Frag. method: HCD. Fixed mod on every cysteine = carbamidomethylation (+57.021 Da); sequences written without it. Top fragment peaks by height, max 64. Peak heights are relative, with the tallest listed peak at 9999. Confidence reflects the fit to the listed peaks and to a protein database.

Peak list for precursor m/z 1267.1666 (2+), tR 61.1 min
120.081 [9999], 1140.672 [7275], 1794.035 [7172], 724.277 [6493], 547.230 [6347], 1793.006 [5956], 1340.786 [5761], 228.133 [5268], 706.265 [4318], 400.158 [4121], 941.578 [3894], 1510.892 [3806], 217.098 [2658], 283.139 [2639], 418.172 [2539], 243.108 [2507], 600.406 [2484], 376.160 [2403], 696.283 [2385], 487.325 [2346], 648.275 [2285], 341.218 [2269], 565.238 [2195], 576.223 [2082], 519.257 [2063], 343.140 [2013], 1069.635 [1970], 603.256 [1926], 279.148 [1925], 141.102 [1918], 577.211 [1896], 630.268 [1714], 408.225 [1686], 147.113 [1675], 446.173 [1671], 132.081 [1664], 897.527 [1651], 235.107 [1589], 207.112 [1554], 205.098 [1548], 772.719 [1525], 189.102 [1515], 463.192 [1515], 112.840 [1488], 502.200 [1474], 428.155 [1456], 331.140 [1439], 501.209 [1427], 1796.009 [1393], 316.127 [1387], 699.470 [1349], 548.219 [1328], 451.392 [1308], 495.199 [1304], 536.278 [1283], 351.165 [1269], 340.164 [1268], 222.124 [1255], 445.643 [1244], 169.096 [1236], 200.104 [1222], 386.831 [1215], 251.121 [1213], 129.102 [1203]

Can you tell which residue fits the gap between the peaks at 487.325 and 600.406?
The step is 113.081; leucine or isoleucine (L/I) has residue mass 113.084 and matches it.

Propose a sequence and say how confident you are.
  FGGNSFMPANGLTVAQNQVLNLIK [almost certain, 98%]

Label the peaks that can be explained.
120.08 = immonium F, 129.10 = y1-18, 147.11 = y1, 205.10 = b2, 243.11 = int ANG, 283.14 = int PAN, 316.13 = int GGNS, 341.22 = int QVL, 376.16 = b4, 446.17 = b5-17, 463.19 = b5, 487.33 = y4, 600.41 = y5, 699.47 = y6, 724.28 = b7-17, 941.58 = y8, 1069.64 = y9, 1140.67 = y10, 1340.79 = y12, 1510.89 = y14, 1793.01 = y17

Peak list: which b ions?
b2, b4 and b5.